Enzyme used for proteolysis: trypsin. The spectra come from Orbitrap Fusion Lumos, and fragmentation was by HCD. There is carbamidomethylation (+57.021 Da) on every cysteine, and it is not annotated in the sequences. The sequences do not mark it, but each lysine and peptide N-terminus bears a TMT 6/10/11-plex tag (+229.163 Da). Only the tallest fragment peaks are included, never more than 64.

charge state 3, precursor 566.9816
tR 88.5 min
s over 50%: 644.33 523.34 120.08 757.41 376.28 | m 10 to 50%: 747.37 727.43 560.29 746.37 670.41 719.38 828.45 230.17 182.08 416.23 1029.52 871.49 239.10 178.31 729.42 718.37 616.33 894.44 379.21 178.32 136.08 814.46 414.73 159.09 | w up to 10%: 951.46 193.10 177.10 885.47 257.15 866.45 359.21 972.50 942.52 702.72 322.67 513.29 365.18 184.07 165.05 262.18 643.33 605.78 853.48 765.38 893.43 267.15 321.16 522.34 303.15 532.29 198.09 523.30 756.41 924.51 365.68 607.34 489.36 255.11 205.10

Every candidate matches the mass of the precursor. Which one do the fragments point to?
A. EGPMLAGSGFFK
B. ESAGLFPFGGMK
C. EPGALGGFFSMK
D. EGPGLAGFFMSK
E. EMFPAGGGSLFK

It is A, EGPMLAGSGFFK. The number of matched b and y ions is 17 for A, 2 for B, 3 for C, 4 for D and 4 for E.

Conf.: near certain, 99%
Peak identities:
- y1, 376.28
- y2, 523.34
- y2(2+), 262.18
- y3, 670.41
- y4, 727.43
- y5, 814.46
- y6, 871.49
- y7, 942.52
- b1, 359.21
- b2, 416.23
- b3, 513.29
- b4, 644.33
- b5, 757.41
- b6, 828.45
- b7, 885.47
- b8, 972.50
- b9, 1029.52
- y6-H2O, 853.48
- y7-H2O, 924.51
- a4, 616.33
- a5, 729.42
- int(GF-CO), 177.10
- int(GF), 205.10
- imm. F, 120.08
- whole tag, 230.17